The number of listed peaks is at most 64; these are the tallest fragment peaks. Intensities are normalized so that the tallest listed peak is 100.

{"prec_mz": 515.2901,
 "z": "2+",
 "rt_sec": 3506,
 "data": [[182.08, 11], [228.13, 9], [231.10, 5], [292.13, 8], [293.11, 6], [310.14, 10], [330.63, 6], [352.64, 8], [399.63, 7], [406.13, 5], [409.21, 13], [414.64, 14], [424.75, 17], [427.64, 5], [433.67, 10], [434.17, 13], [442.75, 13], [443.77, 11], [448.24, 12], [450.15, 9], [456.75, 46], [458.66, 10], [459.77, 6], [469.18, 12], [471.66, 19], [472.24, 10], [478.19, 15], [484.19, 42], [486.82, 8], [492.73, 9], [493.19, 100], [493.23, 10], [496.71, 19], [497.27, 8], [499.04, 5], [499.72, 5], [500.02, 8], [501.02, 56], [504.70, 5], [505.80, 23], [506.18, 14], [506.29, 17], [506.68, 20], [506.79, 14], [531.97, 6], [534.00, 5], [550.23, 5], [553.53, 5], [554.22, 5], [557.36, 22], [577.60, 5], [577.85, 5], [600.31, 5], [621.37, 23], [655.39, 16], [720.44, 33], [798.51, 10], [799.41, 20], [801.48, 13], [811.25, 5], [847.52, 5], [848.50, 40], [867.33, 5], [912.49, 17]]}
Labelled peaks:
m/z 182.08: y1
m/z 310.14: y2
m/z 409.21: y3
m/z 621.37: b6
m/z 720.44: b7
m/z 848.50: b8
m/z 424.75: b8++
m/z 292.13: y2-H2O
m/z 293.11: y2-NH3
Putative IDs:
- ALSHLVVQY (prob. 55%)
- HTVGLIVQY (prob. 10%)

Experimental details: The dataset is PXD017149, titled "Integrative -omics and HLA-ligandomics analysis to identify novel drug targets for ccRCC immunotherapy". Sample origin: Homo sapiens. Digestion enzyme: none used. Run on LTQ Orbitrap, fragmented with CID.